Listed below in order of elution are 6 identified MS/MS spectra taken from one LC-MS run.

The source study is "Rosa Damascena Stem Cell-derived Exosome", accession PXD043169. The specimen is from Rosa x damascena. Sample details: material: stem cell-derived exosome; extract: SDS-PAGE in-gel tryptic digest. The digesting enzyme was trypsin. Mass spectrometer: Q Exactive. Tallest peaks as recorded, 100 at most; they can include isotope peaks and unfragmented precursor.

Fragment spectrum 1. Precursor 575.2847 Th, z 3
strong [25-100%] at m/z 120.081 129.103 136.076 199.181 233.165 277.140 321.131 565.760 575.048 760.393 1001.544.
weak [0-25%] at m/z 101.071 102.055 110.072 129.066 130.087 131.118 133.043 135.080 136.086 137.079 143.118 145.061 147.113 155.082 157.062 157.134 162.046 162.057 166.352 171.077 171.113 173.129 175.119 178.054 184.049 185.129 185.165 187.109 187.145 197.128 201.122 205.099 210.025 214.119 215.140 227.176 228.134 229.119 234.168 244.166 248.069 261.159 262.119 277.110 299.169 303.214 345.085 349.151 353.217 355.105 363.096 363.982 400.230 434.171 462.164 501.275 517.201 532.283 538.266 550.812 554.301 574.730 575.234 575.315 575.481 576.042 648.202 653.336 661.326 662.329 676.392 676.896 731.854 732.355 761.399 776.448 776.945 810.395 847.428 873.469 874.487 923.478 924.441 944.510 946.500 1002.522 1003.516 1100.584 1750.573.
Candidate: FIC[Carbamidomethyl]SDVGALVENDKR as its M+1 isotope 0.90
Formula: C73H119N21O25S
Calculated mass: 1721.8407 Da
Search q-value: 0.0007
Annotation: 102.055 imm(E), 120.081 imm(F), 133.043 imm(C(cam)), 175.119 y1, 228.134 int. VGA, 233.165 a2, 234.168 a2 M+1, 261.159 b2, 303.214 y2, 345.085 int. C[Carbamidomethyl]SD-H2O, 363.096 int. C[Carbamidomethyl]SD, 400.230 y3-H2O, 462.164 int. C[Carbamidomethyl]SDV, 501.275 y9²⁺, 532.283 y4, 550.812 y10²⁺, 661.326 y5, 662.329 y5 M+1, 731.854 y13²⁺, 732.355 y13²⁺ M+1, 760.393 y6, 761.399 y6 M+1, 873.469 y7, 944.510 y8, 1001.544 y9, 1100.584 y10

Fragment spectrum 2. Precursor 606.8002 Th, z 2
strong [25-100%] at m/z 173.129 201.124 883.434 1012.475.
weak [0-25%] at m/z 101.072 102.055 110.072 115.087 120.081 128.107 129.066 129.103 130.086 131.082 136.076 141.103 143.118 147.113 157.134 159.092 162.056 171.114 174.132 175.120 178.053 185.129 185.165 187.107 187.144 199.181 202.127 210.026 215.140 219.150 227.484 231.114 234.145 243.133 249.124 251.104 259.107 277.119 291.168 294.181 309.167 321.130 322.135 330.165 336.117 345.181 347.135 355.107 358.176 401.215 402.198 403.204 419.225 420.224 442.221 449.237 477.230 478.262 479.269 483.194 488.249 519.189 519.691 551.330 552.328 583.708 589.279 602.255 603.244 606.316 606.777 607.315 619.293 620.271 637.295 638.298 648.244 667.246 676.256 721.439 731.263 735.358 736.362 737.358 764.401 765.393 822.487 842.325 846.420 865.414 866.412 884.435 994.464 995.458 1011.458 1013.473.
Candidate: SLEFVW[Dioxidation]QGSK 0.90
Formula: C55H81N13O18
Calculated mass: 1211.5823 Da
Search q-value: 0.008
Annotation: 101.072 imm(Q), 102.055 imm(E), 120.081 imm(F), 129.103 y1-H2O, 130.086 y1-NH3, 147.113 y1, 159.092 imm(W), 173.129 a2, 174.132 a2 M+1, 201.124 b2, 202.127 b2 M+1, 215.140 int. LE-CO, 234.145 y2, 243.133 int. LE, 249.124 int. EF-CO, 259.107 int. EF-H2O, 277.119 int. EF, 291.168 y3, 330.165 b3, 347.135 int. W[Dioxidation]Q, 401.215 y4-H2O, 402.198 y4-NH3, 403.204 y4-NH3 M+1, 419.225 y4, 420.224 y4 M+1, 442.221 y7²⁺, 449.237 a4, 477.230 b4, 620.271 y5-NH3, 637.295 y5, 638.298 y5 M+1, 736.362 y6, 865.414 y7-H2O, 866.412 y7-NH3, 883.434 y7, 884.435 y7 M+1, 994.464 y8-H2O, 995.458 y8-H2O M+1, 1012.475 y8, 1013.473 y8 M+1

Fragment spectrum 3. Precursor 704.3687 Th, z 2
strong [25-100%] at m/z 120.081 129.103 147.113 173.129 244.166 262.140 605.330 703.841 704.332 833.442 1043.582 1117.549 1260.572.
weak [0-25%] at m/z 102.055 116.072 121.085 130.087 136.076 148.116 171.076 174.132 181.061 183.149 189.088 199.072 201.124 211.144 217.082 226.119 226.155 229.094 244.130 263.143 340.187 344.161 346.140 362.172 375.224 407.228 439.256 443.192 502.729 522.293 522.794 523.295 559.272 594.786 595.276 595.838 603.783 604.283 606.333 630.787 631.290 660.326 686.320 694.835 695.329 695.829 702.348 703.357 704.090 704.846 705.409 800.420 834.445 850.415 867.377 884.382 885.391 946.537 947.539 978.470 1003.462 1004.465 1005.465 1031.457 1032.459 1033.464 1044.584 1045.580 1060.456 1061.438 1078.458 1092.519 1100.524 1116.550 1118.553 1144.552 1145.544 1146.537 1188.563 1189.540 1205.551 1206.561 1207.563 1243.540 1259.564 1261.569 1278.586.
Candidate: ESFPLEVPTYPK as its M+1 isotope 0.99
Formula: C67H99N13O20
Calculated mass: 1405.7129 Da
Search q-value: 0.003
Annotation: 102.055 a1, 120.081 imm(F), 121.085 imm(F) M+1, 129.103 y1-H2O, 130.087 y1-NH3, 136.076 imm(Y), 147.113 y1, 148.116 y1 M+1, 189.088 a2, 199.072 b2-H2O, 217.082 b2, 226.155 y2-H2O, 244.166 y2, 340.187 int. PLE, 344.161 int. PTY-H2O, 346.140 b3-H2O, 362.172 int. PTY, 407.228 y3, 439.256 int. PLEV, 443.192 b4-H2O, 522.293 y9²⁺, 522.794 y9²⁺ M+1, 523.295 y9²⁺ M+2, 605.330 y5, 606.333 y5 M+1, 833.442 y7, 834.445 y7 M+1, 1043.582 y9, 1044.584 y9 M+1, 1045.580 y9 M+2, 1145.544 b10-H2O

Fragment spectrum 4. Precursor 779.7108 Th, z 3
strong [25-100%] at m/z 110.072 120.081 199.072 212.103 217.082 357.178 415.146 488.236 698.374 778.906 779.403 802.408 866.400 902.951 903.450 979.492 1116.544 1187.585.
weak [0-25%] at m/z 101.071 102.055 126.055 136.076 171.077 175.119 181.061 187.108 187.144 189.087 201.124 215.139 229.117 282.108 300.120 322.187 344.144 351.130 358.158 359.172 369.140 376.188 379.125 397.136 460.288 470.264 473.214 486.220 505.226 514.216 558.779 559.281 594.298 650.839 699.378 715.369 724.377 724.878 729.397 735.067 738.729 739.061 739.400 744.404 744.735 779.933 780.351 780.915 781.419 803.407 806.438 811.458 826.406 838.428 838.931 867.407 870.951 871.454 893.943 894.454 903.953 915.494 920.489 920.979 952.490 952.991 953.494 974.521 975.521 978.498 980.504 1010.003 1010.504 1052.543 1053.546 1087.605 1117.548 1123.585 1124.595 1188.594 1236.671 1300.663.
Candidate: ESTDVEDLFIAHISGM[Oxidation]DTLAR as its M+1 isotope 0.99
Formula: C99H158N26O37S
Calculated mass: 2335.1002 Da
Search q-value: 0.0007
Annotation: 102.055 a1, 110.072 imm(H), 120.081 imm(F), 175.119 y1, 189.087 a2, 199.072 b2-H2O, 217.082 b2, 300.120 b3-H2O, 322.187 int. IAH, 344.144 int. DVE, 358.158 int. EDL, 376.188 int. DLF, 415.146 b4-H2O, 460.288 y4, 505.226 int. EDLF, 514.216 b5-H2O, 558.779 y10²⁺, 559.281 y10²⁺ M+1, 594.298 y11²⁺, 650.839 y12²⁺, 715.369 y13-H2O²⁺, 724.377 y13²⁺, 724.878 y13²⁺ M+1, 802.408 y8-CH4SO, 803.407 y8-CH4SO M+1, 838.428 y15²⁺, 838.931 y15²⁺ M+1, 866.400 y8, 867.407 y8 M+1, 870.951 y16-CH4SO²⁺, 871.454 y16-CH4SO²⁺ M+1, 893.943 y16-H2O²⁺, 902.951 y16²⁺, 903.450 y16²⁺ M+1, 903.953 y16²⁺ M+2, 915.494 y9-CH4SO, 920.489 y17-CH4SO²⁺, 952.490 y17²⁺, 952.991 y17²⁺ M+1, 953.494 y17²⁺ M+2, 979.492 y9, 980.504 y9 M+1, 1010.003 y18²⁺, 1010.504 y18²⁺ M+1, 1116.544 y10, 1117.548 y10 M+1, 1123.585 y11-CH4SO, 1124.595 y11-CH4SO M+1, 1187.585 y11, 1188.594 y11 M+1, 1236.671 y12-CH4SO, 1300.663 y12

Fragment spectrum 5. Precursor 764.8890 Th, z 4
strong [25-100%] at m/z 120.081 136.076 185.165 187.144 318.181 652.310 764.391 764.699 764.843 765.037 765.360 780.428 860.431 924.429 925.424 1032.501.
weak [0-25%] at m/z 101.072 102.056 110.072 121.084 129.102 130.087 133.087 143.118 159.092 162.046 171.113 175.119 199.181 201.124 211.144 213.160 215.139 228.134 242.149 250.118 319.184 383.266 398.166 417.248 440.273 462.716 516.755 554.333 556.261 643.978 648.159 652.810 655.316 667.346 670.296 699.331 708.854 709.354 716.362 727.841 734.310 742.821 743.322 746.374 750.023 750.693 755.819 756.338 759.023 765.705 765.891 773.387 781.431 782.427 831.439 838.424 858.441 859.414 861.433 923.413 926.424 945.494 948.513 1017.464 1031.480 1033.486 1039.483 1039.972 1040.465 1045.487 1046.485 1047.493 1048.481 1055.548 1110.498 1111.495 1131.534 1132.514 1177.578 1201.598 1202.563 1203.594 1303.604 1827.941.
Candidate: IPVPFPEPANDYSVLIGDWYNIDHKR as its M+1 isotope 0.85
Formula: C143H207N35O40
Calculated mass: 3054.5240 Da
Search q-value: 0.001
Annotation: 102.056 imm(E), 110.072 imm(H), 120.081 imm(F), 121.084 imm(F) M+1, 136.076 imm(Y), 159.092 imm(W), 175.119 y1, 211.144 b2, 383.266 int. VLIG, 398.166 int. PAND, 440.273 y3, 554.333 b5, 652.310 y10²⁺, 652.810 y10²⁺ M+1, 667.346 int. PVPFPE, 708.854 y11²⁺, 709.354 y11²⁺ M+1, 780.428 b7, 781.431 b7 M+1, 782.427 b7 M+2, 858.441 y14²⁺, 945.494 y7, 948.513 b9, 1045.487 y17-H2O²⁺, 1177.578 b11, 1303.604 y10

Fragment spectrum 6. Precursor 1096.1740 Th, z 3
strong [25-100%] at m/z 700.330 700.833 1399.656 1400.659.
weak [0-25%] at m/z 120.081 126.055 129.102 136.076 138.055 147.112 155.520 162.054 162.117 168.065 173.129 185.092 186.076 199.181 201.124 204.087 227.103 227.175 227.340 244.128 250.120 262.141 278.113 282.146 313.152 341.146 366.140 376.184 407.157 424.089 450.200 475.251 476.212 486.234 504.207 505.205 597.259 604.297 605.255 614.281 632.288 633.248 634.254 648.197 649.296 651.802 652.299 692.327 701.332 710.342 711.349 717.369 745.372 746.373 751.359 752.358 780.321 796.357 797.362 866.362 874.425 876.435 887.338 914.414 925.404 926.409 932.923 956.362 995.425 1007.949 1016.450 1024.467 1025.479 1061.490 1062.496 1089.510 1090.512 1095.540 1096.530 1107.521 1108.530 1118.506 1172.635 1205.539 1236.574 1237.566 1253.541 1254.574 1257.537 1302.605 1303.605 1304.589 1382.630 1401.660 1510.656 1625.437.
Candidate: SLGSSAEIFSGAFPENYEPPSGFYFEVNDK as its M+1 isotope 0.99
Formula: C151H209N33O50
Calculated mass: 3284.4826 Da
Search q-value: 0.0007
Annotation: 120.081 imm(F), 129.102 y1-H2O, 136.076 imm(Y), 147.112 y1, 173.129 a2, 185.092 int. PS, 201.124 b2, 227.103 int. PE, 244.128 y2-H2O, 250.120 int. NY-CO, 262.141 y2, 278.113 int. NY, 282.146 int. PPS, 341.146 int. PEN, 376.184 y3, 407.157 int. ENY, 475.251 y4, 486.234 int. PPSGF, 504.207 int. PENY, 604.297 y5, 614.281 b7-H2O, 632.288 b7, 633.248 int. PENYE, 634.254 int. PENYE M+1, 649.296 int. PPSGFY, 651.802 y11²⁺, 652.299 y11²⁺ M+1, 700.330 y12²⁺, 700.833 y12²⁺ M+1, 701.332 y12²⁺ M+2, 745.372 b8, 746.373 b8 M+1, 751.359 y6, 752.358 y6 M+1, 874.425 b9-H2O, 914.414 y7, 1007.949 y17-NH3²⁺, 1016.450 y17²⁺, 1061.490 y8, 1062.496 y8 M+1, 1089.510 b12-H2O, 1090.512 b12-H2O M+1, 1107.521 b12, 1108.530 b12 M+1, 1118.506 y9, 1205.539 y10, 1236.574 b13-H2O, 1254.574 b13, 1302.605 y11, 1303.605 y11 M+1, 1382.630 y12-NH3, 1399.656 y12, 1400.659 y12 M+1, 1401.660 y12 M+2, 1510.656 y13-H2O